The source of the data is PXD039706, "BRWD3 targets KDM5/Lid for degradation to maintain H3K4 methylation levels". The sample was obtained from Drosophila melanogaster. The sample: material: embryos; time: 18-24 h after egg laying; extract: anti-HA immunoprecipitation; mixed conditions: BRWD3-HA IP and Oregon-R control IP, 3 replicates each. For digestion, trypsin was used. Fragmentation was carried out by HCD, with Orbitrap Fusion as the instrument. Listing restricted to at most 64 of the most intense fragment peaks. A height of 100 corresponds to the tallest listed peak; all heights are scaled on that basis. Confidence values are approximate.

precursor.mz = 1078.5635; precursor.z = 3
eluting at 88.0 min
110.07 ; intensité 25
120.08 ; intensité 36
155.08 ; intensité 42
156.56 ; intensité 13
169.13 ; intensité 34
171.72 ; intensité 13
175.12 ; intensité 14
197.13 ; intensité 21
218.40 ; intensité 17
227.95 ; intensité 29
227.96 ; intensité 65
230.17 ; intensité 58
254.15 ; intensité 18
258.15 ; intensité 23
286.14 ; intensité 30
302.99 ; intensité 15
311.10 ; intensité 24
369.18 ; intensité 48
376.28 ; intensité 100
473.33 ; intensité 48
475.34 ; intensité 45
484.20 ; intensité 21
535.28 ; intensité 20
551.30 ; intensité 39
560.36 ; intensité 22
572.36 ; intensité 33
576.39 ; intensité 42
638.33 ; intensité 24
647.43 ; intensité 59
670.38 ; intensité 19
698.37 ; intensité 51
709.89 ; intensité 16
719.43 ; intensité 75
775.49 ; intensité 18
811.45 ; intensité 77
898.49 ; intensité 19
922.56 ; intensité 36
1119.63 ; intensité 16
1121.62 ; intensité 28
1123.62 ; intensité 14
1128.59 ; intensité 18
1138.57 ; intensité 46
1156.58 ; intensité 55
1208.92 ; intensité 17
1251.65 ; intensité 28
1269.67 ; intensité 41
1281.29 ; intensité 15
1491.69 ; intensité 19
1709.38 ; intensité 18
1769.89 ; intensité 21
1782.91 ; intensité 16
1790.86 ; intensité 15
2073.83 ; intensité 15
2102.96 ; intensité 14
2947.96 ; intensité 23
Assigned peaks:
376.28,y1 +K[TMT6plex]
475.34,y2 +V
576.39,y3 +T
647.43,y4 +A
775.49,y5 +Q
922.56,y6 +F
551.30,b3 +[TMT6plex]-SYA
698.37,b4 +F
811.45,b5 +L
898.49,b6 +S
1156.58,b9 +NGS
1269.67,b10 +L
1138.57,b9-H2O
1251.65,b10-H2O
670.38,a4
1128.59,a9
155.08,internal-PG
169.13,internal-PV-CO
197.13,internal-PV
254.15,internal-VPG
258.15,internal-GSL
369.18,internal-PGVD
484.20,internal-PGVDD
120.08,imm F
230.17,intact tag
Top candidate: [TMT6plex]-SYAFLSNGSLPVPGVDDYAEFQATVK[TMT6plex] (prob. 90%)
Modified residues: a TMT 6/10/11-plex tag on the N-terminus and a TMT 6/10/11-plex tag on K26; Elemental formula: C143[13C]8H227N31[15N]2O45; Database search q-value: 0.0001; Neutral mass: 3232.669 Da; Residues the ladder does not order: S1-A3, N7-S9, P11-E20